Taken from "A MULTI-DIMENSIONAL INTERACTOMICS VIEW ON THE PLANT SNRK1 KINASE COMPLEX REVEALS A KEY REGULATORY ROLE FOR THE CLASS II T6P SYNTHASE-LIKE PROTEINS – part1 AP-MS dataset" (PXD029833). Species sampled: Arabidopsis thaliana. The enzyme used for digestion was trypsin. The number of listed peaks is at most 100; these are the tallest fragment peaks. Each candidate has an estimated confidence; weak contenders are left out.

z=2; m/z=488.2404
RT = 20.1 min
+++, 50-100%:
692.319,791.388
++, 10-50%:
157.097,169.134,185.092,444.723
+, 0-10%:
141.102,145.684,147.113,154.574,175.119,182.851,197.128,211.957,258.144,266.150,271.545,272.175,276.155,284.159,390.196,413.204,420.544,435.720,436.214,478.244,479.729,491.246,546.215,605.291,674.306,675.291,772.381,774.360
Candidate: PSVSTEAER, fairly high
Modifications: none
Calculated mass: 974.4669 Da
Precursor error: -0.7 ppm
Bond coverage: 4 of 8
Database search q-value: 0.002
Observed mass: 974.466 Da
Stretches of unproven order: P1-S2, T5-E8
What each peak is: 157.097 a2; 175.119 y1; 185.092 b2; 266.150 b3-18; 284.159 b3; 479.729 p-17(2+); 605.291 y5; 674.306 y6-18; 675.291 y6-17; 692.319 y6; 774.360 y7-17; 791.388 y7